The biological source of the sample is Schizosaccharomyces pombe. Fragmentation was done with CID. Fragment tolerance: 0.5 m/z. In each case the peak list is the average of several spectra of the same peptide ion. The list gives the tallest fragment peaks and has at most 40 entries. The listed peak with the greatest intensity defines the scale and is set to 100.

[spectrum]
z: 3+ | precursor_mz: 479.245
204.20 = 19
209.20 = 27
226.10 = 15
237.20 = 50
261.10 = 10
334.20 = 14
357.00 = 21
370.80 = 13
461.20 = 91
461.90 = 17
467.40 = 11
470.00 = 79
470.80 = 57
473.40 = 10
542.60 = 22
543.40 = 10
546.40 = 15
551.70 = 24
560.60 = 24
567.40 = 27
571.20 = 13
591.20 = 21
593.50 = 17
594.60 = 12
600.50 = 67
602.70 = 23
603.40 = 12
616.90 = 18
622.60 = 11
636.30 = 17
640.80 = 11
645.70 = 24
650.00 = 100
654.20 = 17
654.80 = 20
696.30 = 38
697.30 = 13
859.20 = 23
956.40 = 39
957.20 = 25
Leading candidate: HVDKPYESYIGK
Conf.: near certain
Next best: none in contention
Elemental formula: C66H98N16O20; Theoretical neutral mass: 1434.7143 Da; Intensity explained: 51%; Bonds covered: 9 of 11; Order not shown by the fragments: K4-P5, S8-Y9
Labelled peaks: 204.20: y2; 209.20: a2; 237.20: b2; 334.20: b3-H2O; 370.80: b6 2+; 473.40: precursor-H2O 3+; 542.60: y9 2+; 560.60: b9 2+; 567.40: y5; 600.50: y10 2+; 616.90: b10 2+; 636.30: b11-H2O 2+; 645.70: b11 2+; 650.00: y11 2+; 696.30: y6; 697.30: y6 iso1; 859.20: y7; 956.40: y8 or b8